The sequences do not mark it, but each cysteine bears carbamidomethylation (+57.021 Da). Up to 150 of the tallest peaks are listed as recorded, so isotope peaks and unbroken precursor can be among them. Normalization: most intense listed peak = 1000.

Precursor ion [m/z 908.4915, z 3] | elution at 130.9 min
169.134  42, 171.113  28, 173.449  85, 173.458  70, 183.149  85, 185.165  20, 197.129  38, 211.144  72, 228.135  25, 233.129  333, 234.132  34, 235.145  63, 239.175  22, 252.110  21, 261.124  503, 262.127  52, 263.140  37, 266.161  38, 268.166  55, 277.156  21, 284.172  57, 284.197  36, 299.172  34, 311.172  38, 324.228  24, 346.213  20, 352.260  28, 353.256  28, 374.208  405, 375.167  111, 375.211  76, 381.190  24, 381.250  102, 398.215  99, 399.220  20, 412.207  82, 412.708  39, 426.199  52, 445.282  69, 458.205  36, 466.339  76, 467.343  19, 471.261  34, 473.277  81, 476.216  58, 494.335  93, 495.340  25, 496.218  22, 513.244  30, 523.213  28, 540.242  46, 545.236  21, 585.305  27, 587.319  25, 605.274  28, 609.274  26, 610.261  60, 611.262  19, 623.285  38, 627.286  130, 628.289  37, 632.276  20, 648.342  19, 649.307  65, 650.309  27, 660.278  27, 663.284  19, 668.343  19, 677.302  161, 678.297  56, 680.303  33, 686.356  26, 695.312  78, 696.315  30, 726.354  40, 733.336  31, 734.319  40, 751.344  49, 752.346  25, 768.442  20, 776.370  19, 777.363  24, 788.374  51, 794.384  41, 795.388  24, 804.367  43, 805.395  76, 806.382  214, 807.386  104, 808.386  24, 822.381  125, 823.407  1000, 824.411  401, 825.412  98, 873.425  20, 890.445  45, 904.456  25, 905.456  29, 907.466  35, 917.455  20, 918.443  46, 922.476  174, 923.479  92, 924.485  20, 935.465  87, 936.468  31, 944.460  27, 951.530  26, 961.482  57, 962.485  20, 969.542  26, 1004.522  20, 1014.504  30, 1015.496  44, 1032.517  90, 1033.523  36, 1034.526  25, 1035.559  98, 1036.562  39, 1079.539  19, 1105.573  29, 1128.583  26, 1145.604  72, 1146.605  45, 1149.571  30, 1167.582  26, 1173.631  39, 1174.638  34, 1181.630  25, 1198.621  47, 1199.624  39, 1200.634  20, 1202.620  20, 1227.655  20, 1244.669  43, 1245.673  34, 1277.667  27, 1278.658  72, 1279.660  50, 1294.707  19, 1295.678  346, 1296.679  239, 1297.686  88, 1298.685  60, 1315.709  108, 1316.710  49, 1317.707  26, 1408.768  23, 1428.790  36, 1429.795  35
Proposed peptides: {"LGLPLPYNTFGAAIPYLVPVNDNHK": "confident, 99%"}
Mods: none; Chemical formula: C129H195N31O34; Monoisotopic mass: 2722.4483 Da; Protein's organism: Fusobacterium nucleatum; Precursor neutral mass: 2722.453 Da
Peak assignments: 284.172 y2; 398.215 y3; 513.244 y4; 627.286 y5; 726.354 y6; 823.407 y7; 412.207 y7++; 922.476 y8; 1035.559 y9; 1198.621 y10; 1295.678 y11; 648.342 y11++; 1408.768 y12; 171.113 b2; 284.197 b3; 381.250 b4; 494.335 b5; 969.542 b9; 1173.631 b11; 1244.669 b12; 1315.709 b13; 1428.790 b14; 266.161 y2-H2O; 381.190 y3-NH3; 496.218 y4-NH3; 609.274 y5-H2O; 610.261 y5-NH3; 805.395 y7-H2O; 806.382 y7-NH3; 905.456 y8-NH3; 1277.667 y11-H2O; 1278.658 y11-NH3; 951.530 b9-H2O; 353.256 a4; 466.339 a5; 169.134 int. VP-CO; 183.149 int. LP-CO; 197.129 int. VP; 211.144 int. LP; 233.129 int. PY-CO; 252.110 int. NH; 261.124 int. PY; 268.166 int. GLP; 277.156 int. YL; 311.172 int. PVN; 324.228 int. LPL; 374.208 int. LPY; 375.167 int. PYN; 426.199 int. PVND; 471.261 int. PLPY; 473.277 int. PYLV; 476.216 int. PYNT; 540.242 int. PVNDN; 585.305 int. PLPYN; 623.285 int. PYNTF; 677.302 int. PVNDNH; 680.303 int. PYNTFG; 686.356 int. PLPYNT; 234.132 int. PY-CO isotope; 262.127 int. PY isotope; 375.211 int. LPY isotope; 399.220 y3 isotope; 412.708 y7++ isotope; 467.343 a5 isotope; 495.340 b5 isotope; 611.262 y5-NH3 isotope; 628.289 y5 isotope; 807.386 y7-NH3 isotope; 808.386 y7-NH3 2nd isotope; 824.411 y7 isotope; 825.412 y7 2nd isotope; 923.479 y8 isotope; 924.485 y8 2nd isotope; 1036.562 y9 isotope; 1174.638 b11 isotope; 1199.624 y10 isotope; 1200.634 y10 2nd isotope; 1245.673 b12 isotope; 1279.660 y11-NH3 isotope; 1296.679 y11 isotope; 1297.686 y11 2nd isotope; 1298.685 y11 3rd isotope; 1316.710 b13 isotope; 1317.707 b13 2nd isotope; 1429.795 b14 isotope

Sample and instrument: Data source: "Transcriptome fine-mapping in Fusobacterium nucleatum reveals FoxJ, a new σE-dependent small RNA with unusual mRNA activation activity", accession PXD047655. Species of origin: Fusobacterium nucleatum subsp. nucleatum ATCC 23726. The sample: strain: ATCC 23726; material: cells; genome: NZ_CP028109.1. Cleavage enzyme: trypsin. Instrument = Orbitrap Fusion; fragmentation = HCD.